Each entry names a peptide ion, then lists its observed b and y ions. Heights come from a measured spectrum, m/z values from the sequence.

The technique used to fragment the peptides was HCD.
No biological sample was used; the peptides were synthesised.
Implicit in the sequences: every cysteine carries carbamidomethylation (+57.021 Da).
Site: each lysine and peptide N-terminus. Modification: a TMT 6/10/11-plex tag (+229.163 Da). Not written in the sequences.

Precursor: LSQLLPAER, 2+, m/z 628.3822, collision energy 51
(175.12 840) y1;(304.16 60) y2;(343.25 440) b1
(375.20 30) y3;(430.29 580) b2;(472.25 240) y4
(558.34 1000) b3;(585.34 60) y5;(671.43 270) b4
(698.42 30) y6;(784.51 40) b5;(826.48 10) y7
(913.51 30) y8

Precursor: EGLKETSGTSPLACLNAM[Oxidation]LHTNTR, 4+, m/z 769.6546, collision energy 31
(175.12 268) y1;(276.17 37) y2;(314.66 134) y5^2
(371.20 73) y6^2;(390.21 122) y3;(443.79 61) b4^2
(444.72 98) y7^2;(480.24 159) y8^2;(491.26 342) y4
(508.31 110) b5^2;(537.26 110) y9^2;(558.84 98) b6^2
(593.80 85) y10^2;(602.35 61) b7^2;(628.32 390) y5
(630.86 49) b8^2;(673.82 85) y11^2;(681.39 244) b9^2
(709.34 37) y12^2;(724.90 976) b10^2;(741.40 390) y6
(773.43 73) b11^2;(814.41 85) y14^2;(829.97 780) b12^2
(862.45 122) b20^3;(865.49 1000) b13^2;(888.44 281) y7
(906.47 61) y23^3;(945.51 671) b14^2;(959.47 268) y8
(967.83 85) b23^3;(980.47 61) y18^2;(1002.05 122) b15^2
(1059.07 183) b16^2;(1073.52 415) y9;(1094.59 98) b17^2
(1186.60 134) y10;(1346.63 73) y11;(1417.67 61) y12

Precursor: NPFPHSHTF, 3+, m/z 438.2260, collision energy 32
(166.09 50) y1;(267.13 30) y2;(344.21 1000) b1
(363.17 10) y6^2;(404.19 40) y3;(411.73 30) b5^2
(441.27 80) b2;(455.24 30) b6^2;(491.22 50) y4
(523.77 20) b7^2;(588.33 170) b3;(628.28 40) y5
(725.34 110) y6;(822.45 40) b5;(909.48 30) b6

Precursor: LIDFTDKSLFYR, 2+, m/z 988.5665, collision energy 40
(175.12 430) y1;(338.18 90) y2;(343.25 1000) b1
(456.34 250) b2;(485.25 110) y3;(521.82 200) y6^2
(571.37 860) b3;(598.33 100) y4;(646.39 50) b7^2
(685.37 100) y5;(689.90 130) b8^2;(703.39 170) y9^2
(718.43 110) b4;(746.44 60) b9^2;(819.48 60) b5
(819.98 60) b10^2;(901.51 30) b11^2;(934.51 300) b6
(1042.62 840) y6;(1157.65 80) y7;(1258.70 60) y8
(1405.77 350) y9;(1520.79 130) y10;(1633.88 100) y11
(1802.01 70) b11

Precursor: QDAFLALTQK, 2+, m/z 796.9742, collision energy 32
(358.23 370) b1;(376.28 450) y1;(473.26 1000) b2
(504.33 320) y2;(544.29 380) b3;(605.38 520) y3
(691.36 560) b4;(718.47 350) y4;(789.50 560) y5
(804.45 530) b5;(875.48 590) b6;(902.59 360) y6
(988.57 340) b7;(1049.66 220) y7;(1089.61 140) b8
(1120.69 430) y8;(1217.67 130) b9;(1235.72 310) y9